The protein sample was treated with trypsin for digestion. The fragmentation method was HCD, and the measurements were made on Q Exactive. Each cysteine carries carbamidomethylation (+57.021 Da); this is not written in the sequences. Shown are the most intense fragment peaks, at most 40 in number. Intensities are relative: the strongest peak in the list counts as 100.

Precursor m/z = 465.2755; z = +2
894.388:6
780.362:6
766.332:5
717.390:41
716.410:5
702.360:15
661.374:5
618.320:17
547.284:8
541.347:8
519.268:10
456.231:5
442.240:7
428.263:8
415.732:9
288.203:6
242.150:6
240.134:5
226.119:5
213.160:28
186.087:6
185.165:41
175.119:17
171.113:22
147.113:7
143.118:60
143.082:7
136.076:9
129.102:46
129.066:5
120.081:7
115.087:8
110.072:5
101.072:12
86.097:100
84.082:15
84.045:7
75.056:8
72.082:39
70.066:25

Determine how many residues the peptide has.
It contains 9 residues.

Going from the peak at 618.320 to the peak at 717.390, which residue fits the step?
Peak-to-peak difference 99.070; matches valine (V), residue mass 99.068.

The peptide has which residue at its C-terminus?
Residue: arginine (R).

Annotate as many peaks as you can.
175.119  y1
547.284  y5
618.320  y6
717.390  y7
213.160  b2
185.165  a2
115.087  int AA-28
143.082  int AA
143.118  int VA-28
171.113  int VA
72.082  immonium V
86.097  immonium L/I

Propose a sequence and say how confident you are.
1. IVVATQ(+0.98)AAR (confidence 0.95)

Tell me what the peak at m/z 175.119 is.
m/z 175.119 is identified as y1, representing the last residue (R), charge 1+.

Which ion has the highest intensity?
The signal at m/z 86.097 is annotated immonium L/I: the immonium ion of leucine or isoleucine.